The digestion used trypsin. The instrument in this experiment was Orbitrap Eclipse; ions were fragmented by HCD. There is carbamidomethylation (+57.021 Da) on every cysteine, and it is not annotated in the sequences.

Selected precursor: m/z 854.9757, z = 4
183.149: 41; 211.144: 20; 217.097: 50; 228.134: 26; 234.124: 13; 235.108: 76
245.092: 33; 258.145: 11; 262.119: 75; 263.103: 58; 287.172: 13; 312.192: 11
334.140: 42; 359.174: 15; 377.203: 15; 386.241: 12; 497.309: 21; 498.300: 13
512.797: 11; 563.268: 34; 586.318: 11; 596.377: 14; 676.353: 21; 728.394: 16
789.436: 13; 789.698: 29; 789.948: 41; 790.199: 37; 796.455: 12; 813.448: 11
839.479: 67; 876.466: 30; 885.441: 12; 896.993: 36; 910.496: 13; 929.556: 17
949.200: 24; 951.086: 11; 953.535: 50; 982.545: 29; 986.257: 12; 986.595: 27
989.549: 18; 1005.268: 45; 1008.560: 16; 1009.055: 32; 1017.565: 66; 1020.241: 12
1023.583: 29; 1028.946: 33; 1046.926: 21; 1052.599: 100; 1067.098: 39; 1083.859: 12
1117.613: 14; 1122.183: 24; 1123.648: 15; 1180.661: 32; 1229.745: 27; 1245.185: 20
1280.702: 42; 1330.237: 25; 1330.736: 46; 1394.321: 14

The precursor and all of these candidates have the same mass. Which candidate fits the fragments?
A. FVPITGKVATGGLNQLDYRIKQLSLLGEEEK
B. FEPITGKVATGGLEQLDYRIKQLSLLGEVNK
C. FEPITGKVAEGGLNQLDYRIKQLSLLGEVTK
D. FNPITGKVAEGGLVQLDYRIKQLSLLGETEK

Candidate D. Ion matches (b and y): 1 for A, 0 for B, 1 for C and 22 for D.

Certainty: confident
Identified fragments: {"y29^3": 1052.599, "b2": 262.119, "y14^2": 839.479, "y17^2": 1017.565, "y16^2": 953.535, "y24^2 iso1": 1330.736, "y23^2": 1280.702, "int(PI-CO)": 183.149, "y29^4 iso1": 789.948, "y18^2": 1067.098, "y29^4 iso2": 790.199, "y15^2": 896.993, "y5": 563.268, "b2-NH3": 245.092, "y17-NH3^2": 1009.055, "y21^2": 1180.661, "y8": 876.466, "y29^4": 789.698, "y27^3": 982.545, "int(VQ)": 228.134, "y24^2": 1330.237, "int(PITGK)": 497.309, "y6": 676.353, "y22^2": 1245.185, "int(PI)": 211.144, "y9": 989.549, "y17-H2O^2": 1008.560, "y19^2": 1123.648, "b3": 359.174, "y3": 377.203, "y10": 1117.613, "int(PITGKV)": 596.377, "y7": 789.436, "int(TGK)": 287.172, "a2": 234.124, "int(TGKV)": 386.241, "y28^3": 1020.241, "int(PIT)": 312.192, "y2-H2O": 258.145}